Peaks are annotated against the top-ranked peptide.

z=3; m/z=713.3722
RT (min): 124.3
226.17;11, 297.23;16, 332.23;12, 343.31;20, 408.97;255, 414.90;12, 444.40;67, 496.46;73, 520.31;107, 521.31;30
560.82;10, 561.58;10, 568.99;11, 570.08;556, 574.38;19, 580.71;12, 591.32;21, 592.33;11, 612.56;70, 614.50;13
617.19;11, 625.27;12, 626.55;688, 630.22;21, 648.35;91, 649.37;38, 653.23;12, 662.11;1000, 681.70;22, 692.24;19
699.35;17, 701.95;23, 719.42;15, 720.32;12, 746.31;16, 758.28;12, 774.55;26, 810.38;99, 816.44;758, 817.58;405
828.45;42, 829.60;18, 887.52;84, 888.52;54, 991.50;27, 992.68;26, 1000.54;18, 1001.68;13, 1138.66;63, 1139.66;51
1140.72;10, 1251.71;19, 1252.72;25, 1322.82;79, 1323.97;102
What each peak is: y4 (520.31), y5 (591.32), y6 (648.35), y8 (816.44), y8++ (408.97), y9 (887.52), y9++ (444.40), y10 (1000.54), b1 (343.31), b5 (828.45), b6 (991.50), b6++ (496.46), b7 (1138.66), b7++ (570.08), b8++ (626.55), b9 (1322.82), b9++ (662.11), b12++ (774.55), b13++ or b5-H2O (810.38), y4 13C (521.31), y5 13C (592.33), y6 13C (649.37), y8 13C (817.58), b5 13C (829.60), y9 13C (888.52), y10 13C (1001.68), b7 13C (1139.66)
Proposed sequence: [TMT6plex]-LPMQEYM[Oxidation]IAPAGAPTFR (prob. 99%)
PTMs: a TMT 6/10/11-plex tag on the N-terminus and oxidation on M7 | Elemental formula: C94[13C]4H153N22[15N]O26S2 | Calculated monoisotopic mass: 2137.0903 Da | Error: +2.1 ppm | Protein's organism: Paratrimastix pyriformis | Order taken from the database: P2-E5, P10-A11, P14-R17

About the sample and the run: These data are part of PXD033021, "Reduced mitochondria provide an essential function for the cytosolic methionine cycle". The material is from Paratrimastix pyriformis. Recorded for this sample: material: cells; tmt channels: differential centrifugation subcellular fractions (LOPIT). The enzyme used for digestion was trypsin. MS2 spectra: CID, acquired on Orbitrap Fusion. Fragments were measured at unit resolution, so match them within 0.5 m/z.